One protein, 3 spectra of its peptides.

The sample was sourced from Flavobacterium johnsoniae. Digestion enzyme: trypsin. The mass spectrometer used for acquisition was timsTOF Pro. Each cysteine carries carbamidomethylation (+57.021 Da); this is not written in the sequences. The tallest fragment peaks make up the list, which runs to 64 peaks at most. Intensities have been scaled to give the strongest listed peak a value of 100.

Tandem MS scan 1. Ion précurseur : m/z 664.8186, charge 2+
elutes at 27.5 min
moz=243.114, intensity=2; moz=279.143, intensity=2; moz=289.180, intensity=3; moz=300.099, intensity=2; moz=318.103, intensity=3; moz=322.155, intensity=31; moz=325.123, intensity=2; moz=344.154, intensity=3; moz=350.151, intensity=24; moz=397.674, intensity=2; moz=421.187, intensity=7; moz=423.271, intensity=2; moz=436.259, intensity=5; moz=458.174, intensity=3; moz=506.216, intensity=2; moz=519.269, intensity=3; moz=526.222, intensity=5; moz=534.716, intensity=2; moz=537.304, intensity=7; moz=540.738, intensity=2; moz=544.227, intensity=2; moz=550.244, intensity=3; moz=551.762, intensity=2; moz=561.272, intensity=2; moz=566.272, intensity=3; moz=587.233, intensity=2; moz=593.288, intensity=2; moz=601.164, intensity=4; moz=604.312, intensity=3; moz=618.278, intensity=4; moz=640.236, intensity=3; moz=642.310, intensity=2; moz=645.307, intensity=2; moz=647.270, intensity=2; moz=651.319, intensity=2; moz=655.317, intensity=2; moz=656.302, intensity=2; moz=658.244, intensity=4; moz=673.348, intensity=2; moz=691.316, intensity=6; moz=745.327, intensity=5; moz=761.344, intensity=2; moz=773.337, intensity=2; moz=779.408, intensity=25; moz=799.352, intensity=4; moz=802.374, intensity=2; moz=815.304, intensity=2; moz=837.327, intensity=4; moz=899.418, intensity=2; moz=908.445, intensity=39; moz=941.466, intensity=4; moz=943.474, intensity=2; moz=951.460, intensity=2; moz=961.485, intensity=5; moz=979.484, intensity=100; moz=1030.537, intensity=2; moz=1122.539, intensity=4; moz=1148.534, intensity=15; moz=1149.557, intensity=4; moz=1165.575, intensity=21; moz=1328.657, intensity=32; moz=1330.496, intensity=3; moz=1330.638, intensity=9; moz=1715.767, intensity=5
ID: YWAENQTFAAK
P(correct): 99%
Other possibilities: none
Explained peaks:
322.16: a2
350.15: b2
421.19: b3
436.26: y4
537.30: y5
656.30: prec-NH3++
779.41: y7
908.45: y8
961.49: y9-H2O
979.48: y9
1148.53: y10-NH3
1165.58: y10

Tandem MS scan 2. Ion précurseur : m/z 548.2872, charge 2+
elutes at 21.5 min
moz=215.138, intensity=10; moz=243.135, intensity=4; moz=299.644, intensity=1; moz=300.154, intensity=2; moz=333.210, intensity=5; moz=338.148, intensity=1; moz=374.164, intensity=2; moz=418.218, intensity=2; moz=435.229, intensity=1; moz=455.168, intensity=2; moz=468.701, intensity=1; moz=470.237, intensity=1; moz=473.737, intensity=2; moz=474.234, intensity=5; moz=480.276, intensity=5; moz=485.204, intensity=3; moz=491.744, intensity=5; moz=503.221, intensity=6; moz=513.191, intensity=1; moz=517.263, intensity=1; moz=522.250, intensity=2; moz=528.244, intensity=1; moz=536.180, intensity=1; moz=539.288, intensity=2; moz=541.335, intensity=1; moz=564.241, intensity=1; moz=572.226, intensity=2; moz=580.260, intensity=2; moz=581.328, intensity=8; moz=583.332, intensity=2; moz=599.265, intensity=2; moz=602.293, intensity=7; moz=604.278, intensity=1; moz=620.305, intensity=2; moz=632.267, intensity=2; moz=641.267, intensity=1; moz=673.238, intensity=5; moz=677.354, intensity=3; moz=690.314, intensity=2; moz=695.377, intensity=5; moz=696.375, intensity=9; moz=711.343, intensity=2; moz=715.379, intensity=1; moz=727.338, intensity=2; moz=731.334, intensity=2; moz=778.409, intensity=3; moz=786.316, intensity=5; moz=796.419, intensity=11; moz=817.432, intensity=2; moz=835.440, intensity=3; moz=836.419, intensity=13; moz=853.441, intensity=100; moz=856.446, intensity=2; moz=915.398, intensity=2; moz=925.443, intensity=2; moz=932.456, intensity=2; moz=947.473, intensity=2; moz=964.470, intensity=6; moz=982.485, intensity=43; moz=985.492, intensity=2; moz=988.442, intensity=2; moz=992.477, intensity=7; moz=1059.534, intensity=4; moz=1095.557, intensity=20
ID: LEGTNTFVSK
P(correct): 99%
Other possibilities: none
Explained peaks:
215.14: a2
243.14: b2
300.15: b3
333.21: y3
374.16: int. GTNT
418.22: y8-H2O++
480.28: y4
491.74: y9++
539.29: prec-H2O++
581.33: y5
599.27: b6-NH3
677.35: y6-H2O
695.38: y6
778.41: y7-H2O
796.42: y7
835.44: y8-H2O
836.42: y8-NH3
853.44: y8
964.47: y9-H2O
982.49: y9

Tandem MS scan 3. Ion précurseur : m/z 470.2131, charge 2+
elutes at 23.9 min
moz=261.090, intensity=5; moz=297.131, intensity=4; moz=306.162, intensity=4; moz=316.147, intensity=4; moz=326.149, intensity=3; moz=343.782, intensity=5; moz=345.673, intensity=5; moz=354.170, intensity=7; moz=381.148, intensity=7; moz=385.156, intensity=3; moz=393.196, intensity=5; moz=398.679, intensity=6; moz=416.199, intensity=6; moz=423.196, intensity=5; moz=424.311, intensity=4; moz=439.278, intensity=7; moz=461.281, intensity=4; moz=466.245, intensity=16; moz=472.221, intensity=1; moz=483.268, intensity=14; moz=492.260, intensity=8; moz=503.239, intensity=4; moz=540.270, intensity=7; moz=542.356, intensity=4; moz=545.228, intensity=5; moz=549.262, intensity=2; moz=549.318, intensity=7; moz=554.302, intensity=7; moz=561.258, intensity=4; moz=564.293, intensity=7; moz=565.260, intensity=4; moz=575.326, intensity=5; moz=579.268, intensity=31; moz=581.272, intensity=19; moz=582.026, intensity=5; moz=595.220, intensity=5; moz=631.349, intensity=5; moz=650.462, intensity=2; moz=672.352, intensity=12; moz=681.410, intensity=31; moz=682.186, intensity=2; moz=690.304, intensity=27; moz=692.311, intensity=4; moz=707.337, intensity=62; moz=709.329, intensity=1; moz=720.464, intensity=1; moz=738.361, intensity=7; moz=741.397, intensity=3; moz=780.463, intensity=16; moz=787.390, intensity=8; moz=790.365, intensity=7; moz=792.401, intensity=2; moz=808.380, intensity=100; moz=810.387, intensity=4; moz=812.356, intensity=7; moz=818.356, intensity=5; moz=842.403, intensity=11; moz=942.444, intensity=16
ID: MTQWSMR
P(correct): 99%
Other possibilities: none
Explained peaks:
306.16: y2
354.17: y5++
393.20: y3
416.20: int. TQW
561.26: y4-H2O
579.27: y4
690.30: y5-NH3
707.34: y5
790.37: y6-H2O
808.38: y6

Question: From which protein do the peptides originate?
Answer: Leucine--tRNA ligase (leuS, A5FMG2).

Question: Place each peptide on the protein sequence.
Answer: YWAENQTFAAK (15-25), MTQWSMR (256-262), LEGTNTFVSK (663-672).

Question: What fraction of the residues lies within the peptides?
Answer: In residues: 28 of 954, or 3%.